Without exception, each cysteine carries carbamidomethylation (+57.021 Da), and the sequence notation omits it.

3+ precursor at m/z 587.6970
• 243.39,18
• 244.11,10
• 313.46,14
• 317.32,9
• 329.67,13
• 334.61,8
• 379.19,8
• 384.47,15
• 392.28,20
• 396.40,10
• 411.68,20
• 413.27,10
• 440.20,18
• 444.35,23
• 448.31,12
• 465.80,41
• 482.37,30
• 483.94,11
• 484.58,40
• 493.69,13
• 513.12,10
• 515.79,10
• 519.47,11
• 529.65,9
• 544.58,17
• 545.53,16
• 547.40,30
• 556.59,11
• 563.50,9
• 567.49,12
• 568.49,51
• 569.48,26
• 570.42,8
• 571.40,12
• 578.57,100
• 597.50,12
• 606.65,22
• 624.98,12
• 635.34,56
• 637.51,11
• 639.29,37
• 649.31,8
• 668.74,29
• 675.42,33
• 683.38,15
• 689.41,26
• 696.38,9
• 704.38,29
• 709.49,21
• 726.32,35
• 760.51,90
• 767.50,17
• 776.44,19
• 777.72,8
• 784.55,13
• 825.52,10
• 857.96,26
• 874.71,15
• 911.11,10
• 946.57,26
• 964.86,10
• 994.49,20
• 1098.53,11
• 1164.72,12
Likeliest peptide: GQDLVITAPVVALPLVR
Assignment confidence: probable
Modified residues: none
Theoretical neutral mass: 1760.0560 Da
Mass error: +7.5 ppm
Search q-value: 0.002
Measured neutral mass: 1760.069 Da
Explained peaks: 384.47 y7^2+, 396.40 b4-18, 482.37 y9^2+, 484.58 y4, 568.49 y11^2+, 597.50 y5, 624.98 y12^2+, 639.29 b13^2+, 668.74 y6, 709.49 b7-18, 1164.72 b12

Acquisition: Bacteroid proteomes of near isogenic Rhizobium leguminosarum strains were compared between pea nodules (bv. viciae A34) and common bean nodules (bv. phaseoli 4292). Absolute protein abundance was measured with a Hi3 spike-in standard, using three biological replicates each run three times. The sample: material: root nodule bacteroids. The digestion used trypsin. Instrument and fragmentation method: LTQ Orbitrap, CID. MS2 resolution: low (0.5 m/z tolerance).